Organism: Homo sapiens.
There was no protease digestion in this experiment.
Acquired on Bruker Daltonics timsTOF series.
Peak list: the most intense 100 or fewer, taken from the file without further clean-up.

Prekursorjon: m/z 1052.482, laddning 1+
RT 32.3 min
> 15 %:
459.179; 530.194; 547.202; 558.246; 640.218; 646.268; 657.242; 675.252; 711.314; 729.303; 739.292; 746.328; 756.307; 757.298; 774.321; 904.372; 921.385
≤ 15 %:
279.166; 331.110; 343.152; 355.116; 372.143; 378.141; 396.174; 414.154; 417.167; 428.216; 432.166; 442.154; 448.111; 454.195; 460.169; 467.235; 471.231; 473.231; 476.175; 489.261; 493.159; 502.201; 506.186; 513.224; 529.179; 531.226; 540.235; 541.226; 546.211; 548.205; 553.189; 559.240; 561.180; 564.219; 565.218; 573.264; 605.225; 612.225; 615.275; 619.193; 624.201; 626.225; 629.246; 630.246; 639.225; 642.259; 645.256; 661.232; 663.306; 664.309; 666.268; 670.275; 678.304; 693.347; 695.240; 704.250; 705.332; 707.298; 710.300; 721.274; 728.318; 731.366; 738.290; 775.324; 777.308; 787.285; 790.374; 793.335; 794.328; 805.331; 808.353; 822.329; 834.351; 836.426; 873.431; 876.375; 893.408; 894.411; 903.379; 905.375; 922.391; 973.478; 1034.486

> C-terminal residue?
Leucine or isoleucine [L/I].

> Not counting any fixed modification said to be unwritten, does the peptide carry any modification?
The answer is no.

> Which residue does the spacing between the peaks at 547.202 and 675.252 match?
Subtraction gives 128.050, which matches the residue mass of glutamine (Q) (128.059).

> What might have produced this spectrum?
1. SESQDQVFL (confidence 99%)

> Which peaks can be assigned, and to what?
279.166	y2+
836.426	y7+
432.166	b4+
547.202	b5+
675.252	b6+
774.321	b7+
921.385	b8+
489.261	y4-NH3+
731.366	y6-H2O+
414.154	b4-H2O+
529.179	b5-H2O+
657.242	b6-H2O+
756.307	b7-H2O+
757.298	b7-NH3+
903.379	b8-H2O+
904.372	b8-NH3+
746.328	a7+
1034.486	parent-H2O+
372.143	internal QDQ
459.179	internal SQDQ
460.169	internal ESQD
548.205	b5+ 13C
775.324	b7+ 13C
905.375	b8-NH3+ 13C
922.391	b8+ 13C